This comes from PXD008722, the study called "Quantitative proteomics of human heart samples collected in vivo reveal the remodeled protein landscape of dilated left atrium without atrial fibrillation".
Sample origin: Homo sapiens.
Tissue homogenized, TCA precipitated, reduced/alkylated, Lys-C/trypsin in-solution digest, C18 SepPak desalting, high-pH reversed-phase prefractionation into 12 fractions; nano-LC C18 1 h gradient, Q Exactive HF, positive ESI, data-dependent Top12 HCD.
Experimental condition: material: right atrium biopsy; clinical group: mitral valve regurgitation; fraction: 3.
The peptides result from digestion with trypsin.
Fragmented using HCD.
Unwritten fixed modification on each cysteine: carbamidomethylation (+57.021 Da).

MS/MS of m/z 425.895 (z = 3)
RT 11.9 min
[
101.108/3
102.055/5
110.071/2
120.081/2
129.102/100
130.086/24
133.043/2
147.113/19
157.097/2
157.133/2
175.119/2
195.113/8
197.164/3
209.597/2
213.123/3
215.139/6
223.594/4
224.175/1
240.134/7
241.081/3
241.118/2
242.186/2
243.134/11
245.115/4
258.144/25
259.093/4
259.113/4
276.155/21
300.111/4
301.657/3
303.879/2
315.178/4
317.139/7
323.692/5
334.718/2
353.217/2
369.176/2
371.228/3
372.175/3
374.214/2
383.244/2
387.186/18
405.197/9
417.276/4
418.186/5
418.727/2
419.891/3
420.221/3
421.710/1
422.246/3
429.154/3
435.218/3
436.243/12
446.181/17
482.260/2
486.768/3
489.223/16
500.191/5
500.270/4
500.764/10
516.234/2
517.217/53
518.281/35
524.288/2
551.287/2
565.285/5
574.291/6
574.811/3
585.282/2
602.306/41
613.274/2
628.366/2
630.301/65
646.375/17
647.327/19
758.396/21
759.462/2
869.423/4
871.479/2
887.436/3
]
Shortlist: {"CREALKLEEK": "99%"}
Theoretical neutral mass: 1274.6653 Da
Intensity explained: 84%
Protein's organism: Homo sapiens
Measured neutral mass: 1274.663 Da
Residues the ladder does not order: C1-R2
Peak annotations: imm K = 101.108, imm E = 102.055, y1-H2O = 129.102, y1-NH3 = 130.086, a1 = 133.043, y1 = 147.113, int LE-CO = 215.139, b3(2+) = 223.594, int EE-H2O = 241.081, int LK = 242.186, int LE = 243.134, y2-H2O = 258.144, int EE = 259.093, b4(2+) = 259.113, y2 = 276.155, b2-NH3 = 300.111, y5-NH3(2+) = 315.178, b2 = 317.139, y5(2+) = 323.692, y6-H2O(2+) = 371.228, int LEE = 372.175, y3-H2O = 387.186, y3 = 405.197, a3 = 418.186, precursor-H2O(3+) = 419.891, precursor-NH3(3+) = 420.221, b3-NH3 = 429.154, b7(2+) = 436.243, b3 = 446.181, a4 = 489.223, b4-NH3 = 500.191, y4-H2O = 500.270, b8(2+) = 500.764, b4 = 517.217, y4 = 518.281, b9(2+) = 565.285, a5 = 602.306, b5-NH3 = 613.274, y5-H2O = 628.366, b5 = 630.301, y5 = 646.375, b6 = 758.396, y6 = 759.462, b7 = 871.479